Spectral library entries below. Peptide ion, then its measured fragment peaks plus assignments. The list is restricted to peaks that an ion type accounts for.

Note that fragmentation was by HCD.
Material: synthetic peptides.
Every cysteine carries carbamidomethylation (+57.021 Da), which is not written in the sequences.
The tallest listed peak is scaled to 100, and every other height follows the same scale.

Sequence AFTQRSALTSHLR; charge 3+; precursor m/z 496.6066
110.071 ... 5 imm H,
120.081 ... 28 imm F,
175.119 ... 9 y1,
191.118 ... 32 a2,
213.135 ... 3 y3(2+),
219.112 ... 9 b2,
256.651 ... 4 y4(2+),
288.203 ... 2 y2,
307.174 ... 5 y5(2+),
372.693 ... 2 b7-H2O(2+),
423.905 ... 3 y11(3+),
424.241 ... 3 y11(3+) M+1,
425.261 ... 6 y3,
472.928 ... 5 y12(3+),
490.604 ... 6 prec-H2O(3+),
494.280 ... 2 y4-H2O,
512.293 ... 15 y4,
520.800 ... 3 y9(2+),
584.830 ... 12 y10(2+),
596.315 ... 2 y5-NH3,
613.340 ... 26 y5,
626.348 ... 10 y11-H2O(2+),
626.845 ... 11 y11-NH3(2+),
635.354 ... 100 y11(2+),
691.355 ... 4 b6,
699.883 ... 5 y12-H2O(2+),
708.888 ... 23 y12(2+),
726.425 ... 7 y6,
734.396 ... 3 a7,
762.386 ... 11 b7,
875.469 ... 4 b8
Estimated probability: 99%

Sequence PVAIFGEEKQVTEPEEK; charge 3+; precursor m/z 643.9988
120.081 ... 2 imm F,
129.102 ... 13 y1-H2O,
130.086 ... 3 y1-NH3,
147.113 ... 6 y1,
157.134 ... 3 internal AI-CO,
169.134 ... 69 a2,
185.128 ... 2 internal AI,
197.128 ... 37 b2,
227.102 ... 3 internal EP,
258.145 ... 9 y2-H2O,
268.165 ... 35 b3,
276.155 ... 14 y2,
334.141 ... 2 internal FGE,
353.255 ... 10 a4,
356.144 ... 6 internal EPE,
381.249 ... 11 b4,
463.182 ... 3 internal FGEE,
471.228 ... 3 y8-H2O(2+),
484.240 ... 3 y4-H2O,
500.323 ... 3 a5,
502.251 ... 43 y4,
528.319 ... 4 b5,
544.287 ... 5 y9(2+),
550.295 ... 3 b10(2+),
608.807 ... 5 y10(2+),
613.284 ... 3 y5-H2O,
631.293 ... 6 y5,
638.326 ... 4 prec-NH3(3+),
701.838 ... 17 y12(2+),
714.382 ... 4 b7,
732.341 ... 21 y6,
766.362 ... 2 y13-H2O(2+),
766.861 ... 3 y13-NH3(2+),
775.374 ... 45 y13(2+),
831.410 ... 16 y7,
831.914 ... 21 y14(2+),
832.416 ... 26 y14(2+) M+1,
843.425 ... 4 b8,
858.424 ... 4 y15-H2O(2+),
858.922 ... 8 y15-NH3(2+),
867.433 ... 100 y15(2+),
916.969 ... 20 y16(2+),
917.468 ... 25 y16(2+) M+1,
942.450 ... 5 y8-NH3,
959.468 ... 11 y8,
971.520 ... 3 b9,
1087.570 ... 4 y9,
1216.599 ... 3 y10,
1402.664 ... 3 y12
Estimated probability: 99%

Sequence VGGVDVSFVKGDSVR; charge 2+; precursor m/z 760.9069
129.102 ... 12 a2,
175.119 ... 16 y1,
214.118 ... 15 b3,
285.191 ... 27 a4,
313.186 ... 15 b4,
329.145 ... 10 internal GGVD,
361.219 ... 35 y3,
410.203 ... 10 b5-H2O,
428.214 ... 54 b5,
499.288 ... 17 a6,
527.282 ... 16 b6,
533.268 ... 49 y5,
547.303 ... 35 y10(2+),
604.816 ... 31 y11(2+),
614.315 ... 11 b7,
654.352 ... 12 y12(2+),
654.854 ... 14 y12(2+) M+1,
661.362 ... 52 y6,
682.861 ... 35 y13(2+),
711.373 ... 54 y14(2+),
743.377 ... 26 b8-H2O,
751.907 ... 61 prec-H2O(2+),
860.453 ... 16 b9,
907.499 ... 35 y8,
994.530 ... 100 y9,
1093.603 ... 28 y10,
1160.595 ... 24 b12,
1208.626 ... 46 y11
Estimated probability: 99%

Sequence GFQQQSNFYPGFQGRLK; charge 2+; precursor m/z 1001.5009
101.071 ... 9 imm Q,
120.081 ... 7 imm F,
177.102 ... 16 a2,
205.097 ... 9 b2,
257.124 ... 16 internal QQ,
276.134 ... 4 internal FQ,
333.156 ... 12 b3,
349.151 ... 2 internal SNF,
385.185 ... 4 internal QQQ,
430.207 ... 2 internal PGFQ,
444.187 ... 2 b4-NH3,
451.764 ... 2 y8(2+),
456.296 ... 2 y4-NH3,
461.215 ... 6 b4,
473.321 ... 9 y4,
572.247 ... 2 b5-NH3,
584.352 ... 2 y5-NH3,
589.271 ... 4 b5,
601.384 ... 7 y5,
643.331 ... 5 internal PGFQGR,
748.449 ... 3 y6,
805.471 ... 8 y7,
826.419 ... 2 y14-H2O(2+),
826.923 ... 3 y14-NH3(2+),
885.498 ... 13 y8-NH3,
890.439 ... 2 y15-H2O(2+),
890.950 ... 2 y15-NH3(2+),
902.521 ... 100 y8,
920.377 ... 2 b8-NH3,
1048.572 ... 3 y9-NH3,
1065.588 ... 23 y9,
1212.650 ... 13 y10,
1309.661 ... 2 y11-NH3,
1326.696 ... 11 y11,
1396.702 ... 5 y12-NH3,
1413.726 ... 24 y12,
1524.753 ... 5 y13-NH3,
1541.783 ... 11 y13,
1652.829 ... 2 y14-NH3,
1669.833 ... 5 y14
Estimated probability: 99%

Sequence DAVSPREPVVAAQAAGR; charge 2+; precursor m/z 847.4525
158.092 ... 4 y1-NH3,
175.119 ... 13 y1,
187.072 ... 6 b2,
200.102 ... 5 internal AQ,
286.143 ... 10 b3,
342.177 ... 4 internal AAQA,
525.780 ... 4 b10(2+),
561.301 ... 8 b11(2+),
573.306 ... 4 y6,
626.332 ... 4 b6,
644.343 ... 5 y7,
652.859 ... 12 y13-NH3(2+),
661.370 ... 14 y13(2+),
696.370 ... 11 b14(2+),
704.882 ... 6 y14(2+),
743.413 ... 5 y8,
755.382 ... 4 b7,
789.939 ... 100 y16(2+),
838.454 ... 17 prec-H2O(2+),
838.938 ... 12 prec-NH3(2+),
939.538 ... 32 y10,
951.488 ... 5 b9,
1050.561 ... 10 b10,
1068.584 ... 13 y11,
1121.590 ... 4 b11,
1192.632 ... 6 b12,
1207.656 ... 6 y12-NH3,
1304.709 ... 14 y13-NH3,
1320.684 ... 4 b13,
1391.726 ... 12 b14
Estimated probability: 99%

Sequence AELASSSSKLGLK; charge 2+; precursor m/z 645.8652
102.055 ... 3 imm E,
129.102 ... 17 y1-H2O,
130.086 ... 7 y1-NH3,
147.113 ... 13 y1,
157.133 ... 11 internal LA-CO,
159.076 ... 4 internal AS,
173.092 ... 38 a2,
185.128 ... 13 internal LA,
201.087 ... 100 b2,
215.139 ... 6 internal EL-CO,
216.134 ... 5 internal SK,
225.123 ... 2 internal EL-H2O,
243.134 ... 4 internal EL,
260.194 ... 3 y2,
272.161 ... 3 internal LAS,
286.176 ... 5 a3,
296.160 ... 5 b3-H2O,
303.165 ... 3 internal SSK,
314.170 ... 36 b3,
317.218 ... 11 y3,
357.214 ... 3 a4,
385.206 ... 5 b4,
410.251 ... 3 y8(2+),
412.291 ... 5 y4-H2O,
430.302 ... 18 y4,
453.765 ... 11 y9(2+),
480.278 ... 3 y10-H2O(2+),
489.284 ... 8 y10(2+),
536.822 ... 3 y11-H2O(2+),
545.825 ... 7 y11(2+),
558.397 ... 6 y5,
601.344 ... 2 y12-H2O(2+),
732.459 ... 17 y7,
801.479 ... 2 y8-H2O,
819.492 ... 25 y8,
906.524 ... 56 y9,
959.548 ... 6 y10-H2O,
977.560 ... 43 y10,
1090.644 ... 14 y11
Estimated probability: 99%